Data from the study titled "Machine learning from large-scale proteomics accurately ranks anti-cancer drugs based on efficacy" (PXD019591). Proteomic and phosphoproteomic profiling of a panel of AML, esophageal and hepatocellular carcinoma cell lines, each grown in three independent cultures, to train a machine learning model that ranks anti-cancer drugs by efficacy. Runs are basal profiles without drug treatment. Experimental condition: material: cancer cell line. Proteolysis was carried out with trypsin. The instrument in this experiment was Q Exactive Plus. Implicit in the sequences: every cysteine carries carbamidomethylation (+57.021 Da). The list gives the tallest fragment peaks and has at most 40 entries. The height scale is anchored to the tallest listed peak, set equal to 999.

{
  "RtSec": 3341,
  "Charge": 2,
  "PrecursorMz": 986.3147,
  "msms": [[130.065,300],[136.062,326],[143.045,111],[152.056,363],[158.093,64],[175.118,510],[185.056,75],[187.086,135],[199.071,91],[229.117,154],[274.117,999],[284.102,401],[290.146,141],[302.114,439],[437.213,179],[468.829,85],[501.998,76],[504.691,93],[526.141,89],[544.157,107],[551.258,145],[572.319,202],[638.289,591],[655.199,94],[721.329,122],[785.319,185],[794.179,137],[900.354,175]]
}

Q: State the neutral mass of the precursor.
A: The calculation (m/z − 1.00728) × 2 returns 1970.615 Da.

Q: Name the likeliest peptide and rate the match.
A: DWEDDS[Phospho]DEDM[Oxidation]SNFDR [confident, 99%]

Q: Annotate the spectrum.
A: 158.093 y1-NH3, 175.118 y1, 274.117 a2, 284.102 b2-H2O, 290.146 y2, 302.114 b2, 437.213 y3, 551.258 y4, 638.289 y5, 721.329 y6-CH4SO, 785.319 y6, 900.354 y7

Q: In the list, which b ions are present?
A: b2.

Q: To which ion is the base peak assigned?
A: Ion a2 is the peak at m/z 274.117: the first 2 residues (DW), charge 1+, minus CO.

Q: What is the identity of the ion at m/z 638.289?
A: m/z 638.289: y5, the last 5 residues (SNFDR), charge 1+.

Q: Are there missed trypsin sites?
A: It has none.